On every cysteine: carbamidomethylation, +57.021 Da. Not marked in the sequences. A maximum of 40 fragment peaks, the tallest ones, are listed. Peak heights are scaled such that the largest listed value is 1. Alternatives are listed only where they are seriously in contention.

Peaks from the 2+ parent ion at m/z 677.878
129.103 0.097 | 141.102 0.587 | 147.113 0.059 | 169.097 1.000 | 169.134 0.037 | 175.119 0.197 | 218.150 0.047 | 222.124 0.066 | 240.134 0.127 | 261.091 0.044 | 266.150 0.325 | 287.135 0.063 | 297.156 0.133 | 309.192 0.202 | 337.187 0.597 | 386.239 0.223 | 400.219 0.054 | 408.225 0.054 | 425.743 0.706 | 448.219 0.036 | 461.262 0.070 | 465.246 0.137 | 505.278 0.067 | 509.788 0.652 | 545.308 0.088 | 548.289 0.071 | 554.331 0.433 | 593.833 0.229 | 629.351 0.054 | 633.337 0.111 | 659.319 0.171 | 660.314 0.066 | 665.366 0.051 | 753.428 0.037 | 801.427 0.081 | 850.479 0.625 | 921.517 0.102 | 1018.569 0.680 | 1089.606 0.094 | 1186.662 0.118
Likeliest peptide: PAPAPAPAQPAPAAK, confident
Mods: none | Intensity explained: 89% | Bond coverage: 11 of 14 | Taxon: Bos taurus | Cleavage: one end was not made by the enzyme
Marked peaks:
129.103 0.097 [y1-H2O] | 141.102 0.587 [a2] | 147.113 0.059 [y1] | 169.097 1.000 [b2] | 169.134 0.037 [n/a] | 175.119 0.197 [n/a] | 218.150 0.047 [y2] | 222.124 0.066 [n/a] | 240.134 0.127 [int APA] | 261.091 0.044 [n/a] | 266.150 0.325 [b3] | 287.135 0.063 [n/a] | 297.156 0.133 [int PAQ] | 309.192 0.202 [a4] | 337.187 0.597 [b4] | 386.239 0.223 [y4] | 400.219 0.054 [n/a] | 408.225 0.054 [int PAPAA] | 425.743 0.706 [y9^2] | 448.219 0.036 [n/a] | 461.262 0.070 [y10^2] | 465.246 0.137 [int PAPAQ] | 505.278 0.067 [b6] | 509.788 0.652 [y11^2] | 545.308 0.088 [y12^2] | 548.289 0.071 [n/a] | 554.331 0.433 [y6] | 593.833 0.229 [y13^2] | 629.351 0.054 [y14^2] | 633.337 0.111 [n/a] | 659.319 0.171 [n/a] | 660.314 0.066 [n/a] | 665.366 0.051 [y7-NH3] | 753.428 0.037 [y8] | 801.427 0.081 [b9] | 850.479 0.625 [y9] | 921.517 0.102 [y10] | 1018.569 0.680 [y11] | 1089.606 0.094 [y12] | 1186.662 0.118 [y13]

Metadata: The material is from Bos taurus. Experimental condition: material: lens cortex (laser capture microdissected). Cleavage enzyme: trypsin. Mass spectrometer: Q Exactive Plus. Fragmentation method: HCD.